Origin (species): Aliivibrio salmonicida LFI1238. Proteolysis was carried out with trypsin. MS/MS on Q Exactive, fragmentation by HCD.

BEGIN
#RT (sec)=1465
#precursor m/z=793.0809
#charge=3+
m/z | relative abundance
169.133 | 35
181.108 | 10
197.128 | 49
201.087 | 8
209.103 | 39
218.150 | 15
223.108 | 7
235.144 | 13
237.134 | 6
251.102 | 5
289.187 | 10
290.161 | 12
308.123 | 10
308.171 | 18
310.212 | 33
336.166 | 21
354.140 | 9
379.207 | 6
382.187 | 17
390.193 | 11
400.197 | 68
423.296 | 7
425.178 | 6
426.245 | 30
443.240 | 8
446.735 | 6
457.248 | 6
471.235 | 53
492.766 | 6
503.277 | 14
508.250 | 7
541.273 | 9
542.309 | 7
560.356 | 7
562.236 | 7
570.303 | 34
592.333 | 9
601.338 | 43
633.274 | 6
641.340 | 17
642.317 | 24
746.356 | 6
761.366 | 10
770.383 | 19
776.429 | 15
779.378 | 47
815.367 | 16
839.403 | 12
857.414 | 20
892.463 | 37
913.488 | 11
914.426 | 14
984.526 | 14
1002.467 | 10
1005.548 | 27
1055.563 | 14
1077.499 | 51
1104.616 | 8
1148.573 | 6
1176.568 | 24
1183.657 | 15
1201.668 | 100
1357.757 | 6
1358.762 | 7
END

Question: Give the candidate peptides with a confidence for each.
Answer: YVHAVAESYGVPVILHTDHAAK
Reliability: high

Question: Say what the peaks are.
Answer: int VP-CO at 169.133, int HA-CO at 181.108, int VP at 197.128, int AE at 201.087, int HA at 209.103, y2 at 218.150, int SY-CO at 223.108, a2 at 235.144, int VH at 237.134, int SY at 251.102, y3 at 289.187, int SYG at 308.123, int VHA at 308.171, int PVI at 310.212, int HTD at 354.140, int HAVA at 379.207, b3-H2O at 382.187, y7++ at 390.193, b3 at 400.197, int PVIL at 423.296, int TDHA at 425.178, y4 at 426.245, a4 at 443.240, y8++ at 446.735, b4 at 471.235, y9++ at 503.277, y5 at 541.273, a5 at 542.309, int PVILH at 560.356, b5 at 570.303, y11-H2O++ at 592.333, y11++ at 601.338, b6 at 641.340, y6 at 642.317, y7-H2O at 761.366, b7 at 770.383, y7 at 779.378, b8-H2O at 839.403, b8 at 857.414, y8 at 892.463, b9-H2O at 1002.467, y9 at 1005.548, b10 at 1077.499, y10 at 1104.616, a11 at 1148.573, b11 at 1176.568, y11-H2O at 1183.657, y11 at 1201.668, y13 at 1357.757, y13 isotope at 1358.762